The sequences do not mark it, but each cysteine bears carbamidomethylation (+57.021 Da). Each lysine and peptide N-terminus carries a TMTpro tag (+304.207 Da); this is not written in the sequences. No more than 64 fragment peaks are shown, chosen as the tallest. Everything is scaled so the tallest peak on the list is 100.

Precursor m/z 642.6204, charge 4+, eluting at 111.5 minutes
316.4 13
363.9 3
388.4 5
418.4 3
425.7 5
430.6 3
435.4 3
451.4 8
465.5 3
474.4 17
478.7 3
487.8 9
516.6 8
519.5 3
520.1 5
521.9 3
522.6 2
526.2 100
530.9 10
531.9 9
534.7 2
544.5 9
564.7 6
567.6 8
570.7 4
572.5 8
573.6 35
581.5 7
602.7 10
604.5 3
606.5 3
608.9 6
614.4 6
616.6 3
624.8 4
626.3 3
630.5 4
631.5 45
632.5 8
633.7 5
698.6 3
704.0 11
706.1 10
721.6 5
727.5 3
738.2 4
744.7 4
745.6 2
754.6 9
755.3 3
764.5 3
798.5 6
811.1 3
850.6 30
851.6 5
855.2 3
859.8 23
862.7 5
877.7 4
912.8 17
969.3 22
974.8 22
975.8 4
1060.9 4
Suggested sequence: ITSDEPLTKDDIPVFLR (confidence 0.99)
Modifications: only the fixed ones; Elemental formula: C104[13C]14H193N23[15N]4O35; Matched intensity: 50%; Cleavages seen: 13 of 16; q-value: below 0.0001; From protein: Ataxin-10 (ATXN10, Q9UBB4); Precursor neutral mass: 2566.452 Da; Order not fixed by the main ion series: I1-T2, F15-R17
Fragment assignments: 316.4 is y5²⁺, 435.4 is y3, 474.4 is b6²⁺, 487.8 is y8²⁺, 519.5 is b2, 534.7 is y4, 573.6 is y12³⁺, 606.5 is b3, 631.5 is y5, 632.5 is y5 13C, 704.0 is y9²⁺, 721.6 is b4, 744.7 is y6, 754.6 is y10²⁺, 850.6 is b5, 851.6 is b5 13C, 855.2 is b10²⁺, 859.8 is y7 or y12²⁺, 912.8 is b11²⁺, 969.3 is b12²⁺, 974.8 is y8, 975.8 is y8 13C, 1060.9 is b7

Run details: The analysed material came from Homo sapiens. Sample conditions: strain: Ramos; material: cells. Enzyme: trypsin. Method used for fragmentation: CID. Fragments were measured at unit resolution, so match them within 0.5 m/z.